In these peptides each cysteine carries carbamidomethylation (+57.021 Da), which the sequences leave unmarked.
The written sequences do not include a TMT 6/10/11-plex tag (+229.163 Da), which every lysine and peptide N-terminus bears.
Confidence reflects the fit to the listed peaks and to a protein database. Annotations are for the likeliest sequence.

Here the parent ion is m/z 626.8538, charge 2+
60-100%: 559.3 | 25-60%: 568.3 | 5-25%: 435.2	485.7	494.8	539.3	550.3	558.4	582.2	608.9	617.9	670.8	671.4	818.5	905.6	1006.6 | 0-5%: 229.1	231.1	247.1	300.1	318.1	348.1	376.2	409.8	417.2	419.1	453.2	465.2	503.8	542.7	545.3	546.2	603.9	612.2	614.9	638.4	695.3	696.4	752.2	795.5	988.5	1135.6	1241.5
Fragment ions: 247.1 (y2); 348.1 (y3); 435.2 (y4); 582.2 (y5); 695.3 (y6); 558.4 (b3); 671.4 (b4); 818.5 (b5); 905.6 (b6); 1006.6 (b7); 1135.6 (b8); 229.1 (y2-18); 617.9 (precursor-18^2); 696.4 (y6+i)
Match: QSILFSTEV (0.99)
Modified residues: only the fixed ones
Theoretical neutral mass: 1251.6914 Da
Share of listed intensity explained: 30%
From protein: Breakpoint cluster region protein (BCR, P11274)
Protein positions: 1263-1271
Neutral mass: 1251.693 Da

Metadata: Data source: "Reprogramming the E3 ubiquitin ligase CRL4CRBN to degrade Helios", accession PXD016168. Material from Homo sapiens was analysed. Conditions of this sample: run type: fraction series; strain: Jurkat; material: cells; health: T-cell acute lymphoblastic leukemia cell line; time: 4 hours; tmt channels: vehicle (DMSO) x3, ALV1 1 µM, ALV2 1 µM; fraction: 1. Digested with trypsin. Instrument: Orbitrap Fusion Lumos; fragmentation: CID. Fragment m/z values are accurate only to about 0.5.